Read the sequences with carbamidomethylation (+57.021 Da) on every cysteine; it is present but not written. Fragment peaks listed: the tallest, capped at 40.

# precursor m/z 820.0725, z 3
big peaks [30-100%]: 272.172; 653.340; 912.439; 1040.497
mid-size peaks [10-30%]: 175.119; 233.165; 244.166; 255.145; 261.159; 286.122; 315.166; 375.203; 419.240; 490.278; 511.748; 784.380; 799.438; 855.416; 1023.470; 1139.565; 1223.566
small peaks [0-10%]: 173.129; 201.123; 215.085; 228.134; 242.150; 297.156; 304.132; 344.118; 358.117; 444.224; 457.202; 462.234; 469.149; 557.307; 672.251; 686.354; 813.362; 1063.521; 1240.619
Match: FLNSLAGIQCNTVQGAMYAFPR (confidence 99%)
Chemical formula: C109H168N30O31S2
Monoisotopic mass: 2457.1933 Da
Precursor mass error: +1.0 ppm
Backbone bonds with an ion: 14 of 21
Observed mass: 2457.196 Da
Ion assignments: y1 at 175.119, y2 at 272.172, y3 at 419.240, y4 at 490.278, y5 at 653.340, y6 at 784.380, y7 at 855.416, y8 at 912.439, y9 at 1040.497, y10 at 1139.565, y11 at 1240.619, b2 at 261.159, b3 at 375.203, b4 at 462.234, y2-17 at 255.145, y9-17 at 1023.470, y14-17^2+ at 813.362, b4-18 at 444.224, b5-18 at 557.307, b7-17 at 686.354, b8-17 at 799.438, a2 at 233.165, internal-SL-28 at 173.129, internal-SL at 201.123, internal-LN at 228.134, internal-IQ at 242.150, internal-LNS-18 at 297.156, internal-LNS at 315.166

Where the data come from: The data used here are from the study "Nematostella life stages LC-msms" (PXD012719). The sample analysed here came from Nematostella vectensis. Proteolysis: trypsin. Fragmentation: HCD; instrument: Q Exactive.